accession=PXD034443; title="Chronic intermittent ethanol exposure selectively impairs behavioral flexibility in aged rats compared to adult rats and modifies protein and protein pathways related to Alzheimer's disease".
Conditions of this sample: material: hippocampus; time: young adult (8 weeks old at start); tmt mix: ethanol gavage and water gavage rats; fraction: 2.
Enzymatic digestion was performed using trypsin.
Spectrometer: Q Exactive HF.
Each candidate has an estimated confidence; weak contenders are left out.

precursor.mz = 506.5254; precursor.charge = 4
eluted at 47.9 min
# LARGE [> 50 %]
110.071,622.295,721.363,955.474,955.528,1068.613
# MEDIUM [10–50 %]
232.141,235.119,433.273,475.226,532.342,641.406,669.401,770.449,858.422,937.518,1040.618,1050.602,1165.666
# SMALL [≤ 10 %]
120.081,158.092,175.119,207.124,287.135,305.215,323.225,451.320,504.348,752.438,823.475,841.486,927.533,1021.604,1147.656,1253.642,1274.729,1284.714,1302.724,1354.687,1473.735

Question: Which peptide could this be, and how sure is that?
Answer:
1) [TMTpro]-QVHTANLPHVFNEGR (high, 99%)

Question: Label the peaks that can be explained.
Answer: 175.12 y1; 232.14 y2; 475.23 y4; 622.30 y5; 721.36 y6; 858.42 y7; 955.47 y8; 1253.64 y11; 1354.69 y12; 433.27 b1; 532.34 b2; 669.40 b3; 770.45 b4; 841.49 b5; 955.53 b6; 1068.61 b7; 1165.67 b8; 1302.72 b9; 158.09 y1-NH3; 1473.74 y13-H2O; 752.44 b4-H2O; 823.48 b5-H2O; 937.52 b6-H2O; 1050.60 b7-H2O; 1147.66 b8-H2O; 1284.71 b9-H2O; 504.35 a2; 641.41 a3; 927.53 a6; 1040.62 a7; 1274.73 a9; 207.12 internal PH-CO; 235.12 internal PH; 287.14 internal TAN; 110.07 immonium H; 120.08 immonium F; 305.22 cleaved tag

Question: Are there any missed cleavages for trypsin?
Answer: No missed cleavages.

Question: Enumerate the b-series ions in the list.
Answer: b1, b2, b3, b4, b5, b6, b7, b8 and b9.

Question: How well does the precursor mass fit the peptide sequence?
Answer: Error +0.2 ppm vs. calculated m/z 506.5253.

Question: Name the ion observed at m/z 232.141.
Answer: The ion y2 accounts for m/z 232.141: the last 2 residues (GR), charge 1+.